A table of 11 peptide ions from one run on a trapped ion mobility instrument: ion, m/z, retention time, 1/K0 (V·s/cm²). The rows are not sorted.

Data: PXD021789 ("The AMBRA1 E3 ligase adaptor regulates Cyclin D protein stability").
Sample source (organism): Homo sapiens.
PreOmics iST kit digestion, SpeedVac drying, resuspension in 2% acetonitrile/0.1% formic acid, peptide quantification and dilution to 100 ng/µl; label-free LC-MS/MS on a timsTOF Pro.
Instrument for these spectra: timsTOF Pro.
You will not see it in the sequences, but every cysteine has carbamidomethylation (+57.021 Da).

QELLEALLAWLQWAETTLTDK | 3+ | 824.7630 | 47.2 min | 1.087
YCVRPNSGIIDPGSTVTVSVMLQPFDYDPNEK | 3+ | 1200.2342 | 31.7 min | 1.118
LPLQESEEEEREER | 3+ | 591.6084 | 9.9 min | 0.863
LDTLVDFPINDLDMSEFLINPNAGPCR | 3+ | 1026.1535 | 40.0 min | 1.164
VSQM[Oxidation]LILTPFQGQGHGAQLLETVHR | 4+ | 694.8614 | 25.1 min | 0.961
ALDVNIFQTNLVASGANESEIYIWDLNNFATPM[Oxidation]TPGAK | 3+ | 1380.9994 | 39.8 min | 1.266
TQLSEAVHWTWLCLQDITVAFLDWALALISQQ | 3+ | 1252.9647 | 47.6 min | 1.211
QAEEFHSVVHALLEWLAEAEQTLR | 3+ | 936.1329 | 46.9 min | 1.066
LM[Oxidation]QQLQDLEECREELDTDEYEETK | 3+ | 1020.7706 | 20.7 min | 1.056
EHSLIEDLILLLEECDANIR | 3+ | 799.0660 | 46.6 min | 1.035
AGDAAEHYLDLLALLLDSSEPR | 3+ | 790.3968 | 42.3 min | 1.043